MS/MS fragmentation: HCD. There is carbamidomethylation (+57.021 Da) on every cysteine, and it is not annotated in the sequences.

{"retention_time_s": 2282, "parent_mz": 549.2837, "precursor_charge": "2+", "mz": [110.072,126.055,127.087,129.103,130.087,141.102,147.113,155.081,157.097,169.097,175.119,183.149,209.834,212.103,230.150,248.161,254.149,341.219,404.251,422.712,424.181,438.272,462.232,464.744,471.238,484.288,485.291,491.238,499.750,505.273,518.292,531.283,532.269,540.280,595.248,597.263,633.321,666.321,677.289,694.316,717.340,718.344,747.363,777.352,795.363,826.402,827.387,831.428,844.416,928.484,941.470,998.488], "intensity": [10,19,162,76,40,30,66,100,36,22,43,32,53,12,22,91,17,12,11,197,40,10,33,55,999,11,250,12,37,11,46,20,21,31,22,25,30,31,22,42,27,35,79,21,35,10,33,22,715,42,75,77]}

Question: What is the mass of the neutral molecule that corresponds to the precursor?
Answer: 1096.553 Da [(m/z − 1.00728) × 2].

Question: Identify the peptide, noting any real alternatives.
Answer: VGPPNDNGVTK
Estimated confidence: near certain, 99%
Alternative assignments: none in contention

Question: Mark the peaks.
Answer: 127.087 = int. GP-28, 129.103 = a2, 130.087 = y1-17, 147.113 = y1, 155.081 = int. GP, 157.097 = b2, 212.103 = int. PN, 230.150 = y2-18, 248.161 = y2, 254.149 = b3, 404.251 = y4, 422.712 = y8^2+, 424.181 = int. PPND, 462.232 = y9-18^2+, 471.238 = y9^2+, 491.238 = y10-17^2+, 499.750 = y10^2+, 518.292 = y5, 540.280 = parent-18^2+, 595.248 = int. PPNDNG, 597.263 = int. PNDNGV, 633.321 = y6, 666.321 = a7, 677.289 = b7-17, 694.316 = b7, 747.363 = y7, 826.402 = y8-18, 827.387 = y8-17, 844.416 = y8, 941.470 = y9, 998.488 = y10

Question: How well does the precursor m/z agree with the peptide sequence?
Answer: Expected m/z 549.2829; deviation +1.4 ppm.